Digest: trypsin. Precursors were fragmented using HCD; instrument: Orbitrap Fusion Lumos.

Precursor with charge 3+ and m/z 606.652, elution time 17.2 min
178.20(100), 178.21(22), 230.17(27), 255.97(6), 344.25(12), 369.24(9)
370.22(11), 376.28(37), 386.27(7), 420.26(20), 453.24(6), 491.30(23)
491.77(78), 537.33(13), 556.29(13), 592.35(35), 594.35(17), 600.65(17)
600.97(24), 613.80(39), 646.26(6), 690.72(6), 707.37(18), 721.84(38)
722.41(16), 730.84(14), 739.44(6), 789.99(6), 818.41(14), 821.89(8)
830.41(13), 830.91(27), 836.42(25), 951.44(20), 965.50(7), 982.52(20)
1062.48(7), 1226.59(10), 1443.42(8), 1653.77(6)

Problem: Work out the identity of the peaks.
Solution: whole tag = 230.17 | b5(2+) = 370.22 | y1 = 376.28 | b1 = 386.27 | y2 = 491.30 | b7(2+) = 491.77 | b3-17 = 537.33 | b8(2+) = 556.29 | y3 = 592.35 | b4-17 = 594.35 | precursor-18(3+) = 600.65 | precursor-17(3+) = 600.97 | b9(2+) = 613.80 | y4 = 707.37 | b11(2+) = 721.84 | b5-17 = 722.41 | b5 = 739.44 | y5-18 = 818.41 | y5 = 836.42 | y6 = 951.44 | b7-17 = 965.50 | b7 = 982.52 | y7-17 = 1062.48 | b9 = 1226.59

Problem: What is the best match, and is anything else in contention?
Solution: [+229.1629]-RPAGQQDEDTDK[+229.1629] [secure]

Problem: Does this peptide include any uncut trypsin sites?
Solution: None present.

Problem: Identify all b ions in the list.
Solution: b1, b5, b7, b8, b9 and b11.